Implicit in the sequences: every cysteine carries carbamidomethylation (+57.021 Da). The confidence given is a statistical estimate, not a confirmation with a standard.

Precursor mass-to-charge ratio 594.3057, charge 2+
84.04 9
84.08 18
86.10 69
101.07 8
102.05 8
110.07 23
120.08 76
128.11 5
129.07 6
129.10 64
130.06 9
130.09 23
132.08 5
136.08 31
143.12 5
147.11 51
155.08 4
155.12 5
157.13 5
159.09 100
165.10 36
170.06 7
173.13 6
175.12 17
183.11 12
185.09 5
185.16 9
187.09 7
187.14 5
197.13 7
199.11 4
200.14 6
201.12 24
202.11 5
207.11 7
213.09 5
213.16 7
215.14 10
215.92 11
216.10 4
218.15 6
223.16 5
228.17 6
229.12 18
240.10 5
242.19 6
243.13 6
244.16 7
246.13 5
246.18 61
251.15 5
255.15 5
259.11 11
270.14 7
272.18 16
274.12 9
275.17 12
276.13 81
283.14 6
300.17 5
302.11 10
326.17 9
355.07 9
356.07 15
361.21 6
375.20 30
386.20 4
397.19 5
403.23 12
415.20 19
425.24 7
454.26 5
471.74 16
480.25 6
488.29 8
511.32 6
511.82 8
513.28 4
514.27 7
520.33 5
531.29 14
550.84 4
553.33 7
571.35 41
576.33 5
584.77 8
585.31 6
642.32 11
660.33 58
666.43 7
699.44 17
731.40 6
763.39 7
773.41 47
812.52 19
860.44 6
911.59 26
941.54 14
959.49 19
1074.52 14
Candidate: LDWLEQQGAK (prob. 99%)
Molecular formula: C53H82N14O17
Monoisotopic mass: 1186.5982 Da
Error: -1.2 ppm
Share of listed intensity explained: 42%
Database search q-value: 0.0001
From protein: E3 ubiquitin-protein ligase TRIM31 (Trim31, Q8R0K2)
Position in protein: 202-211
Protein's organism: Mus musculus
Order not fixed by the main ion series: none
Ions assigned: y1 at 147.11, y2 at 218.15, y3 at 275.17, y4 at 403.23, y5 at 531.29, y6 at 660.33, y7 at 773.41, y8 at 959.49, y8++ at 480.25, y9 at 1074.52, b2 at 229.12, b3 at 415.20, y1-H2O at 129.10, y1-NH3 at 130.09, y2-H2O at 200.14, y4-NH3 at 386.20, y5-NH3 at 514.27, y6-H2O at 642.32, y8-NH3++ at 471.74, b3-H2O at 397.19, a2 at 201.12, immonium E-H2O at 84.04, immonium K-NH3 at 84.08, immonium L/I at 86.10, immonium Q at 101.07, immonium E at 102.05, immonium W at 159.09
Further peaks fit a co-eluting peptide: FQVLKPLDVK (2+), giving y2 at 246.18, b2 at 276.13, y3 at 361.21, b3 at 375.20, y5 at 571.35, y6 at 699.44, y7 at 812.52, y8 at 911.59, b8 at 941.54

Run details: The specimen is from Mus musculus. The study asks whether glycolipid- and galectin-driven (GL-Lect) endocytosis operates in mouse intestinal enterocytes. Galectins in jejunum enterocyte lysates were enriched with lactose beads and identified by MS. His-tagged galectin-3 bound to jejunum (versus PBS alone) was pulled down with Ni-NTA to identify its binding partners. Sample conditions: strain: C57BL/6; material: jejunum enterocytes. Proteolysis: trypsin. Which fragmentation method? HCD.